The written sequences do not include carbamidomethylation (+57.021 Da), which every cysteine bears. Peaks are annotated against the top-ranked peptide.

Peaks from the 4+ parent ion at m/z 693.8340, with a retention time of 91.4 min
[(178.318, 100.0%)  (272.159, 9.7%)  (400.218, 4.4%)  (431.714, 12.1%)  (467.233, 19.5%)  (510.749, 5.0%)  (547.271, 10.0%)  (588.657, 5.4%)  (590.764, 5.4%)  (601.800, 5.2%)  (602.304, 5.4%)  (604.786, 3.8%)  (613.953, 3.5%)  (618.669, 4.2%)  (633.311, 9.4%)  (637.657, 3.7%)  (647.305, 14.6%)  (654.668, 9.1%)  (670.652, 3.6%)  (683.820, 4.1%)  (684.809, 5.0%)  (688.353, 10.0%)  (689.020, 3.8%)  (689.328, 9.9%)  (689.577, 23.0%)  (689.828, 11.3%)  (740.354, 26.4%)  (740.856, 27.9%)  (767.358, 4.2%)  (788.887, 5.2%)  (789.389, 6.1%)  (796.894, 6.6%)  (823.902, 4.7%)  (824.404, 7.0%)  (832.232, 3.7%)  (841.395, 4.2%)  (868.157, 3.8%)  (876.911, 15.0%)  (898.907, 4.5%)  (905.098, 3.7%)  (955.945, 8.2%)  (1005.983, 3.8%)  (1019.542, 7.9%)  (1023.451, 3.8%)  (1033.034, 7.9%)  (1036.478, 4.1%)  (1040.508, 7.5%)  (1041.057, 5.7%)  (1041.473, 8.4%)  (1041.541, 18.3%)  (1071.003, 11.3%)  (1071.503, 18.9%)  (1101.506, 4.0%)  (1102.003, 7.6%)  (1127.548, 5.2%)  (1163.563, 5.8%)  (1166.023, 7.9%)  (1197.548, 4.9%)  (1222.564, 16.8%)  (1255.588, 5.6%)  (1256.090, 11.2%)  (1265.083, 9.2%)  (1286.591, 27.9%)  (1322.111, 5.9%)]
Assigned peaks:
1286.591 c22^2
740.856 y13^2+i
740.354 y13^2
689.577 prec-17^4
467.233 b8^2
1071.503 z19^2+i
1222.564 c21^2
876.911 y15^2
647.305 b11^2
431.714 b7^2
1071.003 z19^2
689.828 prec-17^4+i
547.271 z9^2
689.328 prec-18^4
633.311 c5
955.945 y17^2
1166.023 c20^2
1102.003 c19^2+i
796.894 y14^2
789.389 z14^2+i
1322.111 c23^2
590.764 b10^2
1127.548 z20^2
788.887 z14^2
510.749 b9^2
1197.548 c10
683.820 z12^2
1101.506 c19^2
604.786 z10^2
1023.451 c18^2
670.652 y18^3
613.953 y16^3
Rank 1: RCDALFVASCLPASDDSYRELQAK - firm, 99%
Formula: C117H186N34O40S2
Intensity explained: 54%
Bond coverage: 17 of 23
Precursor neutral mass: 2771.307 Da

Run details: Sample details: organism: Homo sapiens; method: Orbitrap Fusion Lumos, trypsin digest, EThcD. The protease here was trypsin. The peptide ions were fragmented by EThcD.